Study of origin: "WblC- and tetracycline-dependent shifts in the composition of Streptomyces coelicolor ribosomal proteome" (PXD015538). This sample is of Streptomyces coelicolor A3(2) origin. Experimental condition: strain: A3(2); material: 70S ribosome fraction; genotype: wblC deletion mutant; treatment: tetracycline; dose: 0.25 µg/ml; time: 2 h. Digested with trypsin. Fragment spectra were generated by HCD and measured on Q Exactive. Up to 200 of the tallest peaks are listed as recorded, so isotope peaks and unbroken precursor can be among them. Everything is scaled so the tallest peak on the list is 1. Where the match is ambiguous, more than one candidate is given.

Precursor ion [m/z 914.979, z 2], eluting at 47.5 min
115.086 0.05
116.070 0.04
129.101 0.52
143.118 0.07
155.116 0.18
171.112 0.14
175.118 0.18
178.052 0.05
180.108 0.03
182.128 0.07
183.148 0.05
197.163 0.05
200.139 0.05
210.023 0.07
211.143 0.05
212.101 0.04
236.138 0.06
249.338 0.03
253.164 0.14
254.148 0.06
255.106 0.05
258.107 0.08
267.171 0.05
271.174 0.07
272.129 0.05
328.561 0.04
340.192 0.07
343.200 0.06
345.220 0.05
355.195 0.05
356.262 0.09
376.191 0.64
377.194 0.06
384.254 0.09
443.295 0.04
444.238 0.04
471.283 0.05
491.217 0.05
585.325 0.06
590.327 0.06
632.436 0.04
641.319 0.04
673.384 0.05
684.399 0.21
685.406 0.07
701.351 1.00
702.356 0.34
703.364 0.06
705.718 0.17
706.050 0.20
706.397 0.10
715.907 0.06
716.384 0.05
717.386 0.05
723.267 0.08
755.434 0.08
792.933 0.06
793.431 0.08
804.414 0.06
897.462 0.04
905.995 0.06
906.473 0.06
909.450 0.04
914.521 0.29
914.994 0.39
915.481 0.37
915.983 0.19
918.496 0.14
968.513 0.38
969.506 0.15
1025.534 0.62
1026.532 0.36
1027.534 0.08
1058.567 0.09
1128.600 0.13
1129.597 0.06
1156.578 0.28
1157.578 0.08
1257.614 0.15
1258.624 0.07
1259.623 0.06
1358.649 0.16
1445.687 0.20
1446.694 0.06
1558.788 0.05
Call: KAALSTTMGPGIPLDSNR 99%
Modifications: none; Bonds covered: 12 of 17; Protein: Large ribosomal subunit protein uL1 (rplA, P48950); Residues: 211-228; Taxon: Streptomyces coelicolor; Neutral mass: 1827.943 Da; Stretches of unproven order: K1-A2, P10-I12, P13-L14, S16-N17
Matched peaks: y1 (175.118) | y3 (376.191) | y4 (491.217) | y6 (701.351) | y9 (968.513) | y10 (1025.534) | y11 (1156.578) | y12 (1257.614) | y13 (1358.649) | y14 (1445.687) | y15 (1558.788) | b2 (200.139) | b3 (271.174) | b4 (384.254) | b5 (471.283) | b7 (673.384) | b8 (804.414) | b12 (1128.600) | y2-17 (272.129) | b2-18 (182.128) | b3-18 (253.164) | b3-17 (254.148) | a4 (356.262) | a5 (443.295) | parent-17(2+) (906.473) | internal GI-28 (143.118) | internal GI (171.112) | internal IP-28 (183.148) | internal IP (211.143) | internal GPG (212.101) | y3 13C (377.194) | y6 13C (702.356) | y6 13C2 (703.364) | y10 13C (1026.532) | y10 13C2 (1027.534) | b12 13C (1129.597) | y11 13C (1157.578) | y12 13C (1258.624) | y12 13C2 (1259.623) | y14 13C (1446.694)